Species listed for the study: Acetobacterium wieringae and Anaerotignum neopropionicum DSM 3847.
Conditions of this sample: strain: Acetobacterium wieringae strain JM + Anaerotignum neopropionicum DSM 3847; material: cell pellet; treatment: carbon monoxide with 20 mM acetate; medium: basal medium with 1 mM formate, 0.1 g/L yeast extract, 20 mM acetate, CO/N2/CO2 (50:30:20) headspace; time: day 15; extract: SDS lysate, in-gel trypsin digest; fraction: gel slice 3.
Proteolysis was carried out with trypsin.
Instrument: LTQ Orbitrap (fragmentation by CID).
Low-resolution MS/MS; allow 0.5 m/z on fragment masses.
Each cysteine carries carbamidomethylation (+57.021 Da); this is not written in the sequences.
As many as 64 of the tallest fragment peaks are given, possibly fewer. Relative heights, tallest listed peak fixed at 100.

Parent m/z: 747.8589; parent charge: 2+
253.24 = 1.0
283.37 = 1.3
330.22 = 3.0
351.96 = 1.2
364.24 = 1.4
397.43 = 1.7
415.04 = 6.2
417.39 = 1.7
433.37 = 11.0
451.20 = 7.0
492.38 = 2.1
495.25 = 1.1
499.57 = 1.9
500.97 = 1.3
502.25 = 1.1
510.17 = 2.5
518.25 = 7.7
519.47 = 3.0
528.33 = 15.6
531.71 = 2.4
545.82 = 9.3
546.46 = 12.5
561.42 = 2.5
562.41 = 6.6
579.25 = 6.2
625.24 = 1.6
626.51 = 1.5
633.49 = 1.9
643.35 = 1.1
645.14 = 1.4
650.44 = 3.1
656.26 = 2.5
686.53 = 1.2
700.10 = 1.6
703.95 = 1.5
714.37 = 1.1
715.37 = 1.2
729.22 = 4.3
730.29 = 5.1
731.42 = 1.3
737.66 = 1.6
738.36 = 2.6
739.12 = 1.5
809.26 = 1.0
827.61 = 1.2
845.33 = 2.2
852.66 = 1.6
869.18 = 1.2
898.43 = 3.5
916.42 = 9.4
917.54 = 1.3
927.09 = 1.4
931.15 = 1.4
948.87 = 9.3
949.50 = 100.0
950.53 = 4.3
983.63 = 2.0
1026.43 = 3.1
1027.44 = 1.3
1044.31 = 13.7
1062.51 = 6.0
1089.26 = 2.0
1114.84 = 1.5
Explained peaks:
  451.20 y4
  579.25 y5 +Q
  650.44 y6 +A
  949.50 y9 +PTT
  1062.51 y10 +I
  531.71 y10^2
  546.46 b5
  845.33 b8 +PTT
  916.42 b9 +A
  1044.31 b10 +Q
  415.04 b4-H2O
  528.33 b5-H2O
  898.43 b9-H2O
  1026.43 b10-H2O
  518.25 a5
  433.37 b4 or y4-H2O
  917.54 b9 M+1
  950.53 y9 M+1
Proposed peptide: TDSEIPTTAQPTPH (prob. 99%)
Monoisotopic mass: 1493.6998 Da
Cleavages seen: 5 of 13
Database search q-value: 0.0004
Source protein: DegV domain-containing protein (CLNEO_20180, A0A136WE38)
Residues: 53-66
Organism: Anaerotignum neopropionicum
Measured neutral mass: 1493.703 Da